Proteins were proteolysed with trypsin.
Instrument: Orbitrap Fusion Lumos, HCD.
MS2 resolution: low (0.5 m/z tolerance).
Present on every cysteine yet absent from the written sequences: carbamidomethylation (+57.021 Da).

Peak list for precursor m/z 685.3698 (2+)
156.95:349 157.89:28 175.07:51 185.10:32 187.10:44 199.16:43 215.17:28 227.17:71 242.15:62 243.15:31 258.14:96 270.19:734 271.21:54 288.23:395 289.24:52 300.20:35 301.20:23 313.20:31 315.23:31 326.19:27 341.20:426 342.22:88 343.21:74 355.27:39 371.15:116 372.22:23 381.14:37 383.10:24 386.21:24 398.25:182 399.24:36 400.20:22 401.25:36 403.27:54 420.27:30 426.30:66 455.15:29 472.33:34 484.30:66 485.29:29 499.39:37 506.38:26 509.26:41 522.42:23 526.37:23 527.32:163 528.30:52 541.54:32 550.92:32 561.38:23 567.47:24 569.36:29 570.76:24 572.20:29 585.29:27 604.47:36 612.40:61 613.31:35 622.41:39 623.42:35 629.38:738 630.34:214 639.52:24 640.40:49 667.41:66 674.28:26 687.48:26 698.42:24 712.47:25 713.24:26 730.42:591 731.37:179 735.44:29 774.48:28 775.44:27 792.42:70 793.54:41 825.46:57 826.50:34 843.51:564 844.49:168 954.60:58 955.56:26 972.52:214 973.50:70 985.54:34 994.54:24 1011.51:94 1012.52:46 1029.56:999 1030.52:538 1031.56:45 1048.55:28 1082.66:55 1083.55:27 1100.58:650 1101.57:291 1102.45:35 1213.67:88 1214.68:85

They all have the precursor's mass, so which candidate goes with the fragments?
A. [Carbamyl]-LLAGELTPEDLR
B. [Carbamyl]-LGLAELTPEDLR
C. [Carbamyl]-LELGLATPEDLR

Answer: A
The b and y ion matches total 18 for A, 14 for B and 12 for C.

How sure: very likely
Matched peaks:
y1	175.07
a2	242.15
b2	270.19
y2	288.23
a3	313.20
b3	341.20
y3-17	386.21
b4	398.25
b4 iso1	399.24
y3	403.27
a5	499.39
b5-18	509.26
b5	527.32
b5 iso1	528.30
b6-18	622.41
y5	629.38
y5 iso1	630.34
b6	640.40
y6-18	712.47
y6	730.42
y6 iso1	731.37
y7-18	825.46
y7	843.51
y7 iso1	844.49
y8-18	954.60
y8	972.52
y8 iso1	973.50
y9-18	1011.51
y9	1029.56
y9 iso1	1030.52
y10	1100.58
y10 iso1	1101.57
y11	1213.67
y11 iso1	1214.68